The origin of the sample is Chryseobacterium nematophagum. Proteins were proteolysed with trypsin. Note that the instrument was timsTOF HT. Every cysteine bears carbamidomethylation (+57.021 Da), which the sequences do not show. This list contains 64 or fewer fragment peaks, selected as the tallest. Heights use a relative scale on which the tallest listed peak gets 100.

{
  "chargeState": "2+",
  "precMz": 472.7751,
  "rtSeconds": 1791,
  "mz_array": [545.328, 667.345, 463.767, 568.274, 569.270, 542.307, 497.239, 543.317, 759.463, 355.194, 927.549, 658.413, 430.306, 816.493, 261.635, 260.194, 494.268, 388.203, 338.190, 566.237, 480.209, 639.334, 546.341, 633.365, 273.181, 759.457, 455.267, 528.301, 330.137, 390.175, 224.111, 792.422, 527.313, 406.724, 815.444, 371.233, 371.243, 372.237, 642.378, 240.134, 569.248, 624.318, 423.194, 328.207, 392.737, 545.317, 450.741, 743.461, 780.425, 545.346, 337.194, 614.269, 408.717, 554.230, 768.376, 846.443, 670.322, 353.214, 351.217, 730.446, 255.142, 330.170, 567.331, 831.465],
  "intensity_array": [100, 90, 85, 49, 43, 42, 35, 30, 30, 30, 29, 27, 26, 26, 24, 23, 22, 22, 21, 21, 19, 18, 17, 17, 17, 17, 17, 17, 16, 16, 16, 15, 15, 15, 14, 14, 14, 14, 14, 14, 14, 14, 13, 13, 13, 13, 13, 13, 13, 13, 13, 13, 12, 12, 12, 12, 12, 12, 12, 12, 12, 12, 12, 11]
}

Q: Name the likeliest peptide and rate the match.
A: QGTIDAVIK 99%

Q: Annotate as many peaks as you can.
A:
545.328 y5
667.345 b7-H2O
463.767 parent-H2O++
568.274 b6-H2O
497.239 b5-H2O
759.463 y7
658.413 y6
430.306 y4
816.493 y8
260.194 y2
528.301 y5-NH3
527.313 y5-H2O
371.233 y7-H2O++
569.248 b6-NH3
780.425 b8-H2O